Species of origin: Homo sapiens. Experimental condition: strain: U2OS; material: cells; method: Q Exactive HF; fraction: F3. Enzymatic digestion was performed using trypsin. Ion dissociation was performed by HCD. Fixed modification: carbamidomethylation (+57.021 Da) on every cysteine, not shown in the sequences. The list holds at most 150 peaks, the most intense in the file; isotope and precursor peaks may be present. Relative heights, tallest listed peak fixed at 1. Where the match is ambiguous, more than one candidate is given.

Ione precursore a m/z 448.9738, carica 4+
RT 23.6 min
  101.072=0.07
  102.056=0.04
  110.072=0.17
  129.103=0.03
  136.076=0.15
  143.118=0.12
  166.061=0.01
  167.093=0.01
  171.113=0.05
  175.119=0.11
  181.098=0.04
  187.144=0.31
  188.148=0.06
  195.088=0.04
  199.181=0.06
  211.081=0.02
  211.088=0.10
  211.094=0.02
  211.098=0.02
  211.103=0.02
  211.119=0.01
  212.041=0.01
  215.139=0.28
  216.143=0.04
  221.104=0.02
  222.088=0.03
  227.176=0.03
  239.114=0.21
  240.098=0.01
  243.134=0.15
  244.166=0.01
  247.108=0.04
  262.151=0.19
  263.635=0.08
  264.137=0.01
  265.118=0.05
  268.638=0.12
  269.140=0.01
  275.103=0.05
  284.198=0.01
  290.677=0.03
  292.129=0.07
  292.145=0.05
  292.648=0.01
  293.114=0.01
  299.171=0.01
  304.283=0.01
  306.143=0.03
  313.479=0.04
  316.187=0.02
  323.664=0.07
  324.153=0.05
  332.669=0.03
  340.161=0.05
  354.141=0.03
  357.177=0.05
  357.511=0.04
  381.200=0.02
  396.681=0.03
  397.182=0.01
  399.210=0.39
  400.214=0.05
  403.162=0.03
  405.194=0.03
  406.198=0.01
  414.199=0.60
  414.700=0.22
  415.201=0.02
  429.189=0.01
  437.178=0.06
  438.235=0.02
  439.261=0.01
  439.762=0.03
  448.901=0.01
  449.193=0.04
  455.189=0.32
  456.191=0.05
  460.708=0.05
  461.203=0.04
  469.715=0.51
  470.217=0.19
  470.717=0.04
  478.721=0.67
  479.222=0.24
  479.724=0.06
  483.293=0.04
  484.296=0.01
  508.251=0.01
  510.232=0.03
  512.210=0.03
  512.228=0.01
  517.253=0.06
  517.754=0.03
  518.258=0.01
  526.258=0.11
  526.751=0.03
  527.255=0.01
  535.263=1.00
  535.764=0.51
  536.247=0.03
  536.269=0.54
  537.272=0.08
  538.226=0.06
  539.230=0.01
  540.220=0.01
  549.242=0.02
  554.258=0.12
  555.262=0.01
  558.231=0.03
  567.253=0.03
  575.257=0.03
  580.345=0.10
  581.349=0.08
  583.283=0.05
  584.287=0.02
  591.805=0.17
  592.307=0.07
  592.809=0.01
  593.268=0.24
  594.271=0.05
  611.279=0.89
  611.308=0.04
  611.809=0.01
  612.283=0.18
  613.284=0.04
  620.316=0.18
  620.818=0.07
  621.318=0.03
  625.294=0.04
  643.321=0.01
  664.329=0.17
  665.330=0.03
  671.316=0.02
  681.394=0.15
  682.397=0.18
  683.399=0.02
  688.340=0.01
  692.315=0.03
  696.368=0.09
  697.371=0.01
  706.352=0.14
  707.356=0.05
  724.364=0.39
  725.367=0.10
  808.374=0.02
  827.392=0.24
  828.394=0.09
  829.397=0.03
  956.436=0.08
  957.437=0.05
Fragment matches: 175.119 y1, 262.151 y2, 399.210 y3, 268.638 y4(2+), 664.329 y5, 332.669 y5(2+), 827.392 y6, 414.199 y6(2+), 956.436 y7, 478.721 y7(2+), 535.263 y8(2+), 357.177 y8(3+), 591.805 y9(2+), 620.316 y10(2+), 239.114 b2, 340.161 b3, 455.189 b4, 554.258 b5, 611.279 b6, 306.143 b6(2+), 724.364 b7, 381.200 y3-H2O, 518.258 y4-H2O, 323.664 y5-H2O(2+), 324.153 y5-NH3(2+), 405.194 y6-H2O(2+), 469.715 y7-H2O(2+), 526.258 y8-H2O(2+), 526.751 y8-NH3(2+), 611.308 y10-H2O(2+), 221.104 b2-H2O, 437.178 b4-H2O, 536.247 b5-H2O, 593.268 b6-H2O, 706.352 b7-H2O, 211.119 a2, 583.283 a6, 696.368 a7, 143.118 GL-CO internal, 171.113 GL internal, 199.181 LL-CO internal, 215.139 LE-CO internal, 227.176 LL internal, 243.134 LE internal, 264.137 YQ-CO internal, 265.118 EY-CO internal, 275.103 EY-H2O internal, 284.198 GLL internal, 292.129 YQ internal, 293.114 EY internal, 354.141 HTD internal, 406.198 LEY internal, 429.189 YQH internal, 558.231 EYQH internal, 101.072 Q immonium, 102.056 E immonium, 110.072 H immonium, 136.076 Y immonium, 216.143 LE-CO internal isotope, 269.140 y4(2+) isotope, 357.511 y8(3+) isotope, 400.214 y3 isotope, 414.700 y6(2+) isotope, 415.201 y6(2+) 2nd isotope, 456.191 b4 isotope, 470.217 y7-H2O(2+) isotope, 470.717 y7-H2O(2+) 2nd isotope, 479.222 y7(2+) isotope, 479.724 y7(2+) 2nd isotope, 527.255 y8-NH3(2+) isotope, 535.764 y8(2+) isotope, 536.269 y8(2+) 2nd isotope, 555.262 b5 isotope, 584.287 a6 isotope, 592.307 y9(2+) isotope, 592.809 y9(2+) 2nd isotope, 594.271 b6-H2O isotope, 611.809 y10-H2O(2+) isotope, 612.283 b6 isotope, 613.284 b6 2nd isotope, 620.818 y10(2+) isotope, 621.318 y10(2+) 2nd isotope, 665.330 y5 isotope, 697.371 a7 isotope, 707.356 b7-H2O isotope, 725.367 b7 isotope, 828.394 y6 isotope, 829.397 y6 2nd isotope, 957.437 y7 isotope
Proposed sequence: THTDVGLLEYQHHSR - 0.99
PTMs: none; Chemical formula: C77H117N25O25; Precursor mass error: +0.5 ppm; Share of listed intensity explained: 83%; Cleavages seen: 13 of 14; From protein: Nuclear receptor corepressor 2 (NCOR2, Q9Y618); Organism: Homo sapiens; Stretches of unproven order: T1-H2